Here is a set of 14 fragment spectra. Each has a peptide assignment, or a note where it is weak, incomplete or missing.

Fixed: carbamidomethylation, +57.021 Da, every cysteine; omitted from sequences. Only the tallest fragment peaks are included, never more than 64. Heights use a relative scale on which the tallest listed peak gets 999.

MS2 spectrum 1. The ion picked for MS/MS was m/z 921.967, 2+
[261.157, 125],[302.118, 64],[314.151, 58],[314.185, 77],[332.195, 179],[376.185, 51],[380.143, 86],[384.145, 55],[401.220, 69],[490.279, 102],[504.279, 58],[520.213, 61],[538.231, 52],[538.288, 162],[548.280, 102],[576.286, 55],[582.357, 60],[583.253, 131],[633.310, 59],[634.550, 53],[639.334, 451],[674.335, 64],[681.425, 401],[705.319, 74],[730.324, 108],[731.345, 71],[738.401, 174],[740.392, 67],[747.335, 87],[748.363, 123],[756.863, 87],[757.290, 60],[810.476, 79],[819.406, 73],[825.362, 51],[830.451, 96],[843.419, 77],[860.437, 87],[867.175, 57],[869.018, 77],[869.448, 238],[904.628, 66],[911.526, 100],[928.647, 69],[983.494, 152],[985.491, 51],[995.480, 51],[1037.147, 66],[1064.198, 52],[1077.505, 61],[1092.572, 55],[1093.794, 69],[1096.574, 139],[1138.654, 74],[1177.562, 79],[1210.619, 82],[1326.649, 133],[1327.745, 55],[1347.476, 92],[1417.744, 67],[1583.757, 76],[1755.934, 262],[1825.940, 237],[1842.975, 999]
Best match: LFAWDNLNMVTYDIK
Confidence: 90%
Molecular formula: C86H127N19O24S
Species: Homo sapiens
Matched peaks: 261.16 -> b2 | 314.19 -> b3-H2O | 332.20 -> b3 | 538.29 -> y4 | 633.31 -> b5 | 639.33 -> y5 | 730.32 -> b6-NH3 | 738.40 -> y6 | 747.34 -> b6 | 843.42 -> b7-NH3 | 860.44 -> b7 | 869.45 -> y7 | 983.49 -> y8 | 1096.57 -> y9 | 1210.62 -> y10

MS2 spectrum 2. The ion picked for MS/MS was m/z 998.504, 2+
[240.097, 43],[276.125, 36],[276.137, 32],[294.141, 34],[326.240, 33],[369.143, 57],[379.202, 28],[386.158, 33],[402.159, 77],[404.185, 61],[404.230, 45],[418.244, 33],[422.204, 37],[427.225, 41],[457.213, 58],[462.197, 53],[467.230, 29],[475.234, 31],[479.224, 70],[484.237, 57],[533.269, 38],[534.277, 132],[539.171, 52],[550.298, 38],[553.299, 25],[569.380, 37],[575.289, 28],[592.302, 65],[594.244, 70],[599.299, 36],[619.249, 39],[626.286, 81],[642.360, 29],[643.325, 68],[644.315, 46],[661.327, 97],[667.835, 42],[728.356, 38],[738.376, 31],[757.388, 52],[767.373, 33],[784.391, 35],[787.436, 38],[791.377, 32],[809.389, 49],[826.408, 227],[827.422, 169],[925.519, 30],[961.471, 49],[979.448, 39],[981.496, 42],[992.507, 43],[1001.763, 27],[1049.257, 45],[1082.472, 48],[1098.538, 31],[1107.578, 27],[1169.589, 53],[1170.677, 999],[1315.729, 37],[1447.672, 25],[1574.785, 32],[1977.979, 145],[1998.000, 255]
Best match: QEQVTAAVAHAVEQQMQK
Confidence: 90%
Molecular formula: C83H138N26O29S
Species: Homo sapiens
Matched peaks: 240.10 -> b2-H2O | 369.14 -> b3-NH3 | 467.23 -> b4-H2O | 534.28 -> y4 | 661.33 -> y12-H2O++ | 667.84 -> b13++ | 728.36 -> b7 | 791.38 -> y6 | 827.42 -> b8 | 961.47 -> y8 | 1098.54 -> y9 | 1169.59 -> y10

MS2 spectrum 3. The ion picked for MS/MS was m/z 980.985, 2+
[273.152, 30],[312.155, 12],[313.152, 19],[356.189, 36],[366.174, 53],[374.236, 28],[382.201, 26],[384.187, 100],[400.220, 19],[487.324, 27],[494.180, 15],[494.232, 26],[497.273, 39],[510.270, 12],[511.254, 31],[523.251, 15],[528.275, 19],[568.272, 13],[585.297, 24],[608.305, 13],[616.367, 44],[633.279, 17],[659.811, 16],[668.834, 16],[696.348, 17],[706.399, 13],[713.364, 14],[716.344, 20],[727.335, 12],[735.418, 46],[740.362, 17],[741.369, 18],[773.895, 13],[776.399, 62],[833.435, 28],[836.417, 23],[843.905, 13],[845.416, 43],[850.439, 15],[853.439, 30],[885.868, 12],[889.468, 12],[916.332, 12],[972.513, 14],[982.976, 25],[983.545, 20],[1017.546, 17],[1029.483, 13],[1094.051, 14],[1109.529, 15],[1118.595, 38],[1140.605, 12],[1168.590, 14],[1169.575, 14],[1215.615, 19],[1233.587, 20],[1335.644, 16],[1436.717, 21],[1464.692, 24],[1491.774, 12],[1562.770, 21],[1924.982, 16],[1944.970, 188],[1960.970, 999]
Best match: (pyro)-QLSAQGQM(ox)TQLCELINK
Confidence: 90%
Molecular formula: C81H137N23O29S2
Species: Homo sapiens
Matched peaks: 312.16 -> b3 | 374.24 -> y3 | 487.32 -> y4 | 494.23 -> b5-NH3 | 511.25 -> b5 | 568.27 -> b6 | 616.37 -> y5 | 776.40 -> y6 | 889.47 -> y7 | 1017.55 -> y8 | 1118.60 -> y9

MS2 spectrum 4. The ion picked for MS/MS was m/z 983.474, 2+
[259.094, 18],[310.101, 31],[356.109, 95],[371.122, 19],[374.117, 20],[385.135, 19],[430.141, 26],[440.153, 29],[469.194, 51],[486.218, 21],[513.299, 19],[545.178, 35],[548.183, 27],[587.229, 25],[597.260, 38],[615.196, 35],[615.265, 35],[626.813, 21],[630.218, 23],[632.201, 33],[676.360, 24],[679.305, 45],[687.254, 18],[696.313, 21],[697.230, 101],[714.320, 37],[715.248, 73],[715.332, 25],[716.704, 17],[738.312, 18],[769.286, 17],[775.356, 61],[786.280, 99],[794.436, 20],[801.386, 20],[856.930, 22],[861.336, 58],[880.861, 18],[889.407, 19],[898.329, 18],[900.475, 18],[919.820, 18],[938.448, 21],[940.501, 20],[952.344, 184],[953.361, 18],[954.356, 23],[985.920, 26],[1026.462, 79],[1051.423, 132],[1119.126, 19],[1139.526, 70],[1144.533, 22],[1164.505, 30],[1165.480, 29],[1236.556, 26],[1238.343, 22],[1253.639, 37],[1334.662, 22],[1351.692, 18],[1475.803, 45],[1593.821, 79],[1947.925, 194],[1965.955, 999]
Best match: EQDLEVILHNGACSPGAR
Confidence: 90%
Molecular formula: C81H132N26O29S
Species: Homo sapiens
Matched peaks: 356.11 -> b3-NH3 | 469.19 -> b4-NH3 | 486.22 -> b4 | 597.26 -> b5-H2O | 615.27 -> b5 | 626.81 -> y12++ | 676.36 -> y13++ | 696.31 -> b6-H2O | 714.32 -> b6 | 775.36 -> y8 | 889.41 -> y9 | 940.50 -> b8 | 1026.46 -> y10 | 1139.53 -> y11 | 1334.66 -> y13-NH3 | 1351.69 -> y13 | 1593.82 -> y15 | 1965.96 -> precursor

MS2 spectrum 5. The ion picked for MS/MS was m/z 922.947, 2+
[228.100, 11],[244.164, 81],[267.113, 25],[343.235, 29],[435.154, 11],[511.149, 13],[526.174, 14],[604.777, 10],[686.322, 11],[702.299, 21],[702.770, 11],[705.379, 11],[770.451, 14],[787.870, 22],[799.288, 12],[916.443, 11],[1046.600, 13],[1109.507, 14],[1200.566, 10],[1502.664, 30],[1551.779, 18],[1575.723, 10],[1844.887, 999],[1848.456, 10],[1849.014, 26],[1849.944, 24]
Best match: YMACCLLYRGDVVPK
Confidence: 90%
Molecular formula: C81H129N21O22S3
Matched peaks: 244.16 -> y2 | 267.11 -> a2 | 343.24 -> y3 | 526.17 -> b4 | 702.30 -> b11++ | 770.45 -> y7 | 799.29 -> b6 | 1046.60 -> y9 | 1502.66 -> b12 | 1844.89 -> precursor

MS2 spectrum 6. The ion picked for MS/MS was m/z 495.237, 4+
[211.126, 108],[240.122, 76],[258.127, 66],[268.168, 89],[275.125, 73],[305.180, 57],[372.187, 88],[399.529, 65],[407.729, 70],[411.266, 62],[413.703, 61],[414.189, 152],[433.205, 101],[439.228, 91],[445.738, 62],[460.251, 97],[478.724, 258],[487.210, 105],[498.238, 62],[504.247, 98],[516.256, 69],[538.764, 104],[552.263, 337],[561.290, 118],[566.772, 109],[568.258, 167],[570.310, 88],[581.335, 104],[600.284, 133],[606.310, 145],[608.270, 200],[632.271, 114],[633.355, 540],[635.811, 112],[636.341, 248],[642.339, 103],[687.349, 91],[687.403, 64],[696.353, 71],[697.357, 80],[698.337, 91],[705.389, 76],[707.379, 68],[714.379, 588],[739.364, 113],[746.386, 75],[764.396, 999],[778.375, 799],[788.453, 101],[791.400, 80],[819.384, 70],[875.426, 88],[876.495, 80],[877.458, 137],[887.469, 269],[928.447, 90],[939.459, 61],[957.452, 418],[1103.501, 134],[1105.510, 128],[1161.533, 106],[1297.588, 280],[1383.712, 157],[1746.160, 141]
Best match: HCRPIYEFHGLYEEK
Confidence: 90%
Molecular formula: C90H128N24O25S
Species: Homo sapiens
Matched peaks: 414.19 -> b9+++ | 433.21 -> b10+++ | 478.72 -> b7++ | 552.26 -> b8++ | 568.26 -> y4 | 778.38 -> b12-H2O++ | 875.43 -> y7 | 1103.50 -> b8 | 1297.59 -> b10

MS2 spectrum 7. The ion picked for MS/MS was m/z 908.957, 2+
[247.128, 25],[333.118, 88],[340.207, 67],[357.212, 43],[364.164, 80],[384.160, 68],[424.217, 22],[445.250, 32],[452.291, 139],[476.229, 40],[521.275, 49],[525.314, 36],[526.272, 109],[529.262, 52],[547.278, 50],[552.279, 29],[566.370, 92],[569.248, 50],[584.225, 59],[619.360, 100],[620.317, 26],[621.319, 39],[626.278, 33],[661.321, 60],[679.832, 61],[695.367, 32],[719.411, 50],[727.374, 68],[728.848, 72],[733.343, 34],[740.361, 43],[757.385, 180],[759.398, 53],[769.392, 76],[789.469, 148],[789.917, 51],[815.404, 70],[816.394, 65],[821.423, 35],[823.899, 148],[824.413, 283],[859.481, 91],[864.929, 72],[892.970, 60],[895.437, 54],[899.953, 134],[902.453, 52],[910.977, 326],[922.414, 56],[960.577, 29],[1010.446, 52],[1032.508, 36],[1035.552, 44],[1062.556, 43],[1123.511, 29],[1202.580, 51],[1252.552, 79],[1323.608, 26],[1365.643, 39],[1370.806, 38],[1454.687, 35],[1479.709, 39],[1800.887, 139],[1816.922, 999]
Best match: GIPALIENDHHMNSIR
Confidence: 90%
Molecular formula: C77H125N25O24S
Species: Homo sapiens
Matched peaks: 452.29 -> b5 | 620.32 -> y5 | 740.36 -> y6-NH3 | 757.39 -> y6 | 815.40 -> y14-NH3++ | 823.90 -> y14++ | 899.95 -> precursor-H2O++ | 1123.51 -> y9 | 1252.55 -> y10 | 1365.64 -> y11 | 1816.92 -> precursor

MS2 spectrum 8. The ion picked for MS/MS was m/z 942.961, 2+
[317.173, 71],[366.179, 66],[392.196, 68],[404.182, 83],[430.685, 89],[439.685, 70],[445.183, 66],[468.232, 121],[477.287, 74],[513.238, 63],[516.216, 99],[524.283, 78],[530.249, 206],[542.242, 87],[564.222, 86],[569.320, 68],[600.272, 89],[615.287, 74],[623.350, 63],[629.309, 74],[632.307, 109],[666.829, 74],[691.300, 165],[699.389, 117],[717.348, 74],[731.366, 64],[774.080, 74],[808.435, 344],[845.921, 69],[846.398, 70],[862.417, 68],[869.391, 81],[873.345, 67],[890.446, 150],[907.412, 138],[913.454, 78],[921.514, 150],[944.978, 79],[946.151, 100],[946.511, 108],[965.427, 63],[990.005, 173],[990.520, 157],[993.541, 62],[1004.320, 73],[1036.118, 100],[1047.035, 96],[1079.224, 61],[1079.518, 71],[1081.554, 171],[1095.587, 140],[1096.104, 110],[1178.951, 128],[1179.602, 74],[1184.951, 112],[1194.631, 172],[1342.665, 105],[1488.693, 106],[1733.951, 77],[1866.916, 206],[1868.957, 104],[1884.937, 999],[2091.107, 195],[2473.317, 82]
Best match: LTQGCMLCLGQSTFLR
Confidence: 90%
Molecular formula: C79H133N23O24S3
Species: Homo sapiens
Matched peaks: 542.24 -> b5-H2O | 623.35 -> y5 | 691.30 -> b6 | 808.44 -> y7 | 921.51 -> y8 | 1081.55 -> y9 | 1194.63 -> y10

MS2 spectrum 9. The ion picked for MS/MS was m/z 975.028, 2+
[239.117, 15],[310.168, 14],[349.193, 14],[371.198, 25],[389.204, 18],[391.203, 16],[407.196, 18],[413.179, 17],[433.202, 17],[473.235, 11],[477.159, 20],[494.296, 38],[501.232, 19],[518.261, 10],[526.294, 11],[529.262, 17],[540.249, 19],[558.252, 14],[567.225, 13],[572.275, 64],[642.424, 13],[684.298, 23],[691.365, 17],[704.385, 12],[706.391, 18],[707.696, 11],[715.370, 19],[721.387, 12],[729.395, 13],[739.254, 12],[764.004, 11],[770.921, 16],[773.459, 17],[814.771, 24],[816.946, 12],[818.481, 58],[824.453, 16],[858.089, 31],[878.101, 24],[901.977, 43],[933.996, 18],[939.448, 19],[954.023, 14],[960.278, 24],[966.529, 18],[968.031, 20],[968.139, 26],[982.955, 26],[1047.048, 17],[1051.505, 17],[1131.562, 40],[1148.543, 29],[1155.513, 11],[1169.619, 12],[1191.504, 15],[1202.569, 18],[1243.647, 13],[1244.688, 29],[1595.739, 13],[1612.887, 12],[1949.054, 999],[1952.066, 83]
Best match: TSLSFLNRPDLPNLAYK
Confidence: 90%
Molecular formula: C89H141N23O26
Species: Homo sapiens
Matched peaks: 371.20 -> b4-H2O | 389.20 -> b4 | 494.30 -> y4 | 518.26 -> b5-H2O | 818.48 -> y7 | 824.45 -> y14++ | 901.98 -> b16++ | 966.53 -> precursor-NH3++ | 1131.56 -> b10 | 1169.62 -> y10-NH3 | 1244.69 -> b11 | 1949.05 -> precursor

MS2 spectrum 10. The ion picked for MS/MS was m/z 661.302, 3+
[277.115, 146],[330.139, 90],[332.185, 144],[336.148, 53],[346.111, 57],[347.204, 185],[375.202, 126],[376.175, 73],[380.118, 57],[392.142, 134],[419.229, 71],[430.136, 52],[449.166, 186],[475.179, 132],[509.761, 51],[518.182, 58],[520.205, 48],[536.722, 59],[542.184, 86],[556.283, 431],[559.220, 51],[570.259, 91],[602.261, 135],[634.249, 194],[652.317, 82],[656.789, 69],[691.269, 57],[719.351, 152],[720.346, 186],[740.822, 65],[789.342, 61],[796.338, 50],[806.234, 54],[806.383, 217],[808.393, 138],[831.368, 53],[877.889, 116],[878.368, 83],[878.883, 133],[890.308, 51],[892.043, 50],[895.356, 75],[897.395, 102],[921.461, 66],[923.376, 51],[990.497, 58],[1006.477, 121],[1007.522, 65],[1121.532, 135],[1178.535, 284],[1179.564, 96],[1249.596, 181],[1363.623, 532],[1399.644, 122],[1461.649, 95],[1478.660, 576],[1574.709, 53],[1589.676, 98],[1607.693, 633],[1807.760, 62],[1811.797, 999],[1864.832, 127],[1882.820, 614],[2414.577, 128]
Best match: ERMSQVM(ox)REWEEAER
Confidence: 45%
Other possibilities: ERM(ox)SQVMREWEEAER (confidence 15%); other (confidence 40%)
Matched peaks for the first candidate: 375.20 -> y3 | 831.37 -> b13-NH3++ | 1461.65 -> b11-NH3 | 1478.66 -> b11 | 1589.68 -> b12-H2O | 1607.69 -> b12 | 1807.76 -> b14

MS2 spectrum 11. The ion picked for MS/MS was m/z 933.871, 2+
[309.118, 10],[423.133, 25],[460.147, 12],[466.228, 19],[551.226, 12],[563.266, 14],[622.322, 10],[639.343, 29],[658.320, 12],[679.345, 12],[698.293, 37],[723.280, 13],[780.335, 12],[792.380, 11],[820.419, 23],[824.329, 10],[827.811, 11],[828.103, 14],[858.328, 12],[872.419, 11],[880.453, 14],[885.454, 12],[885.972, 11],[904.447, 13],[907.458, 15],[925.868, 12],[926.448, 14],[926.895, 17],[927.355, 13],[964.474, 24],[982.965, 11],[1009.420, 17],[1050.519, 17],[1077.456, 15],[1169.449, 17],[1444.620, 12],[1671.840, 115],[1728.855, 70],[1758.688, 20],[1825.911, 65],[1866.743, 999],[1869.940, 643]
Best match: CFDKFCANTCVECR
Confidence: 90%
Molecular formula: C75H115N23O25S4
Species: Homo sapiens
Matched peaks: 423.13 -> b3 | 551.23 -> b4 | 563.27 -> y4 | 698.29 -> b5 | 723.28 -> y5 | 780.34 -> y12++ | 824.33 -> y6 | 858.33 -> b6 | 1009.42 -> y8 | 1169.45 -> y9 | 1444.62 -> y11 | 1866.74 -> precursor

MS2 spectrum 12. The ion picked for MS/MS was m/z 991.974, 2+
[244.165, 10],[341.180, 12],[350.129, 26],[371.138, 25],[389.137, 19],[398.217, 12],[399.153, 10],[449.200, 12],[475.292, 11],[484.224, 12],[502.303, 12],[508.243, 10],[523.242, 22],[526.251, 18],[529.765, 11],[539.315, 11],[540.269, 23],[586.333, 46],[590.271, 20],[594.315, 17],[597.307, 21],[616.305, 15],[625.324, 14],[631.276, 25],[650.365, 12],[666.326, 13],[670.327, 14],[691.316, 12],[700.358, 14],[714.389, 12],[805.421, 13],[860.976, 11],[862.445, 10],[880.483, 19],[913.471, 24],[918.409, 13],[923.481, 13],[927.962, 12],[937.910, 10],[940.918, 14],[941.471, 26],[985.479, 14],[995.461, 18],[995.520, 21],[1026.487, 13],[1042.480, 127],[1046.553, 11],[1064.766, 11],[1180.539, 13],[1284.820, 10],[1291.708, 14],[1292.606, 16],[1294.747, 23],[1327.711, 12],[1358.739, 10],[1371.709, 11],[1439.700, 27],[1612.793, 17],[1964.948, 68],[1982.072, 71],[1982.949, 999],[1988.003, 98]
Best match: EELTAFLHPEEFPHMR
Confidence: 90%
Molecular formula: C90H131N23O26S
Species: Homo sapiens
Matched peaks: 523.24 -> y4-NH3 | 526.25 -> b5-H2O | 540.27 -> y4 | 590.27 -> y9++ | 691.32 -> b6 | 913.47 -> a8 | 941.47 -> b8 | 1042.48 -> y8 | 1292.61 -> y10 | 1439.70 -> y11 | 1982.95 -> precursor

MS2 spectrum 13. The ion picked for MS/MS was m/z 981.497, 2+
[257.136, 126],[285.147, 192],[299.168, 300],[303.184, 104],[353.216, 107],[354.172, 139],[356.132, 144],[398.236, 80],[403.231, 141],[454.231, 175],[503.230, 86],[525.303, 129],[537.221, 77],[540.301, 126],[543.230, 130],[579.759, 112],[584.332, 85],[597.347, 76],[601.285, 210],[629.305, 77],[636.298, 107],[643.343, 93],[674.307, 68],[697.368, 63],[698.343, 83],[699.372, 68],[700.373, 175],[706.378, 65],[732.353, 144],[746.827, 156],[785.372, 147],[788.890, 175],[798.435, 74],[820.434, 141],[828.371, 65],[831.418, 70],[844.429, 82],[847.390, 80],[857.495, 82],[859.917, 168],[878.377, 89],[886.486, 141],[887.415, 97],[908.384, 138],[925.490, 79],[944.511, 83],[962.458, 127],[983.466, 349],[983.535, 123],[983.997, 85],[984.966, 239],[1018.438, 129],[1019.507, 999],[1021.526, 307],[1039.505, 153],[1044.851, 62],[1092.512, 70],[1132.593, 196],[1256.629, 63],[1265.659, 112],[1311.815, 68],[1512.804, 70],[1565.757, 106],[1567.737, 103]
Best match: GAVGLSDVMIPESPEAYVK
Confidence: 90%
Molecular formula: C87H140N20O29S
Matched peaks: 398.24 -> b5 | 699.37 -> b8 | 706.38 -> y6 | 925.49 -> b10-H2O | 1019.51 -> y9 | 1132.59 -> y10 | 1256.63 -> b13

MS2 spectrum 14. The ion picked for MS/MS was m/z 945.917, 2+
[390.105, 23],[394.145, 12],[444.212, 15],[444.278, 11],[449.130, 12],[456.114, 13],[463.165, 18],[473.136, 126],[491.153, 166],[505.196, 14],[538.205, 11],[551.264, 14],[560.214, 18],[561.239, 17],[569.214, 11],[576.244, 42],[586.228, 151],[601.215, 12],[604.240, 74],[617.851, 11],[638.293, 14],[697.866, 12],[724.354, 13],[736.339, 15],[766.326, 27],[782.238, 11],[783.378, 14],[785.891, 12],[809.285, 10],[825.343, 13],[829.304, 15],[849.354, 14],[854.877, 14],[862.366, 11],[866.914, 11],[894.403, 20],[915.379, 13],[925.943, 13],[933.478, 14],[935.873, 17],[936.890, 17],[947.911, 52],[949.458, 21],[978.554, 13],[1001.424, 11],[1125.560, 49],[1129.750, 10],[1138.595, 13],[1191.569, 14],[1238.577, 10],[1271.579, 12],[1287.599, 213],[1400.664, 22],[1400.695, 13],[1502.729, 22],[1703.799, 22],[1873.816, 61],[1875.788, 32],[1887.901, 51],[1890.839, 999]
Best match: CNDTIPEDYETHQLR
Confidence: 60%
Other possibilities: other (confidence 40%)
Matched peaks: 390.11 -> b3 | 444.21 -> internal NDTI | 473.14 -> b4-H2O | 491.15 -> b4 | 505.20 -> internal PEDY | 576.24 -> a5 | 586.23 -> b5-H2O | 604.24 -> b5 | 1287.60 -> y10 | 1400.70 -> y11 | 1890.84 -> precursor

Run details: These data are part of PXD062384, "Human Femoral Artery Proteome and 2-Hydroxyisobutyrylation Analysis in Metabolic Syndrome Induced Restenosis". Organism of origin: Homo sapiens. Proteins were cut into peptides with trypsin. Instrument for these spectra: timsTOF Pro. Fragment peaks have been charge-reduced to 1+ wherever their charge could be determined.